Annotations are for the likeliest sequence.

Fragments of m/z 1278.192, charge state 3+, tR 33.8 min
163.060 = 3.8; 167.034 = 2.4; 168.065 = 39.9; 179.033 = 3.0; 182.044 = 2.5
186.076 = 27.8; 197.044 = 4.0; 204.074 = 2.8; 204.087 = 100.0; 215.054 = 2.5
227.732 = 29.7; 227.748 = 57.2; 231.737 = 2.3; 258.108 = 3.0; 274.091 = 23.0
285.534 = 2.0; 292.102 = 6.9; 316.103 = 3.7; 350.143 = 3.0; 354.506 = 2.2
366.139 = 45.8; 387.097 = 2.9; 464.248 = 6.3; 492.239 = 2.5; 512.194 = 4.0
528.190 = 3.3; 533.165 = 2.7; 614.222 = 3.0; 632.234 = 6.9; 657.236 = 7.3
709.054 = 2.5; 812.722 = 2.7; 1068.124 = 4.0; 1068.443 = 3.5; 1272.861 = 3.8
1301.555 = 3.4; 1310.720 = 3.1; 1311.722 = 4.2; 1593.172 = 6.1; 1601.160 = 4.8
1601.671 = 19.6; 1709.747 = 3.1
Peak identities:
258.108: b3
464.248: y4
533.165: b5
614.222: b6-H2O
632.234: b6
1601.160: y28²⁺
Peptide matches:
#1 GAEC(cam)DVPTNQC(cam)IDVAC(cam)SSHGTC(cam)IMGTC(cam)IC(cam)NPGYK (0.60)
#2 other (0.40)

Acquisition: Digestion enzyme: trypsin. Precursors were fragmented using HCD.